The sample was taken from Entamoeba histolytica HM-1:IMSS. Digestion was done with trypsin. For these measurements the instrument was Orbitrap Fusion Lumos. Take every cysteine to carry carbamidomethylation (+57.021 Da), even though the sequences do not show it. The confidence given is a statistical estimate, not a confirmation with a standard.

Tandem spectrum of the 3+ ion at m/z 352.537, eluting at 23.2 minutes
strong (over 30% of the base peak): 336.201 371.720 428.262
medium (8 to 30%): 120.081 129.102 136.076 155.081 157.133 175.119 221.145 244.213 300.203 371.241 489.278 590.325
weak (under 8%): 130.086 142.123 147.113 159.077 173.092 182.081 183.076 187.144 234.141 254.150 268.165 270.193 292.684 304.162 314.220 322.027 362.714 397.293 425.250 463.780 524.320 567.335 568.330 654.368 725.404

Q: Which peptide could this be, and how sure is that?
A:
1. EAIASGRPVR	99%

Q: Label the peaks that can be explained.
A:
mz,ion
175.119,y1+
371.241,y3+
292.684,y5++
336.201,y6++
371.720,y7++
428.262,y8++
463.780,y9++
567.335,y5-NH3+
654.368,y6-NH3+
725.404,y7-NH3+
362.714,y7-H2O++
183.076,b2-H2O+
173.092,a2+
159.077,internal AS

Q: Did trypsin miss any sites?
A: Missed cleavages: none.

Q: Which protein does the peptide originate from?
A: fumarate hydratase (EHI_150390, C4M220), residues 425 to 434 (not unique: other genes encoding it, 1).

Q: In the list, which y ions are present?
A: y1, y3, y5, y6, y7, y8 and y9.

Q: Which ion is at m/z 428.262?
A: The signal at m/z 428.262 is annotated y8++: the last 8 residues (IASGRPVR), charge 2+.